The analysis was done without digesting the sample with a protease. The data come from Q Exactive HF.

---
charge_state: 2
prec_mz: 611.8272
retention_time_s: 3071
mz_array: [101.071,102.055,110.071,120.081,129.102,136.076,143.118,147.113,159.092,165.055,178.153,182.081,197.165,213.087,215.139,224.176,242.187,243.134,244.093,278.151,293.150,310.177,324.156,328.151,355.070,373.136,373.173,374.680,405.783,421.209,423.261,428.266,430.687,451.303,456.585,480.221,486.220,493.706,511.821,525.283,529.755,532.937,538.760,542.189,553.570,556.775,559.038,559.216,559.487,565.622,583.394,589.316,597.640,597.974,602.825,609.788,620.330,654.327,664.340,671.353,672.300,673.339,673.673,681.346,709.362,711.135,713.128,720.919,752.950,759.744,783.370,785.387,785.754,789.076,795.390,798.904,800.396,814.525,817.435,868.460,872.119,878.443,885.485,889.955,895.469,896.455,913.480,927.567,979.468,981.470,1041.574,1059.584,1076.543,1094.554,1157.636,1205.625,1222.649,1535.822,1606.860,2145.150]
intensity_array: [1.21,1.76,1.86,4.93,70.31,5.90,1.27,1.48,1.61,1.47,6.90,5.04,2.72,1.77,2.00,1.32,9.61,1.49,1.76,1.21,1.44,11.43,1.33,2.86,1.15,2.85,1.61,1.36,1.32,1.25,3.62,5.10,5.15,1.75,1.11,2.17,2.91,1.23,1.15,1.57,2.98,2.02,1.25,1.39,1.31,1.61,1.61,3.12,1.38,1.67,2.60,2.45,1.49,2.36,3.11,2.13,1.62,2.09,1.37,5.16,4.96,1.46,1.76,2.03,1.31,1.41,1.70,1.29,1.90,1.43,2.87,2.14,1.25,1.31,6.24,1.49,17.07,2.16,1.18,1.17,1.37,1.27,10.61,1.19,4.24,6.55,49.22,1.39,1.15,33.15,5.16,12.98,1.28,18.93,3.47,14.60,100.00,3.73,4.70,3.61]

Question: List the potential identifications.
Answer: {"KLWNEELKY": "very strong, 99%"}

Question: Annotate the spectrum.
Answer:
182.081 → y(1)
310.177 → y(2)
423.261 → y(3)
681.346 → y(5)
795.390 → y(6)
981.470 → y(7)
1094.554 → y(8)
242.187 → b(2)
428.266 → b(3)
671.353 → b(5)
800.396 → b(6)
913.480 → b(7)
1041.574 → b(8)
293.150 → y(2)-NH3
1076.543 → y(8)-H2O
224.176 → b(2)-H2O
525.283 → b(4)-NH3
654.327 → b(5)-NH3
783.370 → b(6)-NH3
895.469 → b(7)-H2O
896.455 → b(7)-NH3
885.485 → a(7)
602.825 → p-H2O++
1222.649 → p
373.136 → int(NEE)
486.220 → int(NEEL)
559.216 → int(WNEE)
102.055 → imm(E)
136.076 → imm(Y)
159.092 → imm(W)

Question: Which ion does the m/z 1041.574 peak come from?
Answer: Ion: b(8). m/z: 1041.574. Corresponds to the first 8 residues (KLWNEELK), charge 1+.